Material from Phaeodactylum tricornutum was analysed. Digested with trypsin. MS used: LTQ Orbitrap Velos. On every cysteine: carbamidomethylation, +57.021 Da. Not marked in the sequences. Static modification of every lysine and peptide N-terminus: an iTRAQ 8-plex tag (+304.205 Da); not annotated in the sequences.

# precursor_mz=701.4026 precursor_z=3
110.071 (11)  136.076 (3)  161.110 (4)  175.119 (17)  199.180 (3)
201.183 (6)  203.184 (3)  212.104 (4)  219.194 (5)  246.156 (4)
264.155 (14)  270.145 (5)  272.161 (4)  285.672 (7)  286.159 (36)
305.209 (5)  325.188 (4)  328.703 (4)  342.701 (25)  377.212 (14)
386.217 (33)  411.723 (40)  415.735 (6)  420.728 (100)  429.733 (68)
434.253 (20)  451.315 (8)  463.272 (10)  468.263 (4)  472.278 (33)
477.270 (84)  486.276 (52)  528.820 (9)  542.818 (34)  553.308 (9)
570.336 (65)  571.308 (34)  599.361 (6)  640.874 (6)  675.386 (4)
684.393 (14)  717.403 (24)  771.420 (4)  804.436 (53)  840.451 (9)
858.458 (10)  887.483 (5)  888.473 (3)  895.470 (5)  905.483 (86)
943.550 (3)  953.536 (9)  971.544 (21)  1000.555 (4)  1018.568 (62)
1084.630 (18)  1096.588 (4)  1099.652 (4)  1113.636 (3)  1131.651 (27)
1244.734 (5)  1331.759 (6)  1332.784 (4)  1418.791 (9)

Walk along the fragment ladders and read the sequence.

The neutral mass is 2101.186 Da for the 3+ precursor at m/z 701.4026.

The y series is read from the C-terminus and starts from water plus a proton (19.018):
y1 175.119: +156.101 = R
y2 246.156: +71.037 = A
y 570.336: +324.180 = unidentified residues
y 717.403: +147.067 = F
y 804.436: +87.033 = S
y 905.483: +101.047 = T
y 1018.568: +113.085 = L/I
y 1131.651: +113.083 = L/I
y 1244.734: +113.083 = L/I
y 1331.759: +87.025 = S
y 1418.791: +87.032 = S
Delta (MH+ - last y): 683.40 = unidentified residues

b ladder (N-terminus first), start = proton (1.007):
b1 434.253: +433.246 = E with the terminal +304.21
b2 571.308: +137.055 = H
b3 684.393: +113.085 = L/I
b4 771.420: +87.027 = S
b5 858.458: +87.038 = S
b6 971.544: +113.086 = L/I
b7 1084.630: +113.086 = L/I

These singly charged ions give only part of the sequence: EHLSSLLLTSF(324.180 Da)AR. Read L as L or I.

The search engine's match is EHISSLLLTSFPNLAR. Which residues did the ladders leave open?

- PNL: calculated 324.180, observed 324.180
Peptide mass: 2101.184 Da (calculated).

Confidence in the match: very strong
Labelled peaks: 175.119 = y1 +R, 246.156 = y2 +A, 570.336 = y5 +PNL, 285.672 = y5 2+, 717.403 = y6 +F, 804.436 = y7 +S, 905.483 = y8 +T, 1018.568 = y9 +L, 1131.651 = y10 +L, 1244.734 = y11 +L, 1331.759 = y12 +S, 1418.791 = y13 +S, 434.253 = b1 +E, 571.308 = b2 +H, 286.159 = b2 2+, 684.393 = b3 +I, 342.701 = b3 2+, 771.420 = b4 +S, 386.217 = b4 2+, 858.458 = b5 +S, 429.733 = b5 2+, 971.544 = b6 +L, 486.276 = b6 2+, 1084.630 = b7 +L, 542.818 = b7 2+, 599.361 = b8 2+ +L, 887.483 = y8-H2O, 1000.555 = y9-H2O, 1113.636 = y10-H2O, 553.308 = b2-H2O, 377.212 = b4-H2O 2+, 840.451 = b5-H2O, 420.728 = b5-H2O 2+, 953.536 = b6-H2O, 477.270 = b6-H2O 2+, 640.874 = b9-H2O 2+, 943.550 = a6, 212.104 = internal PN, 325.188 = internal PNL, 110.071 = imm H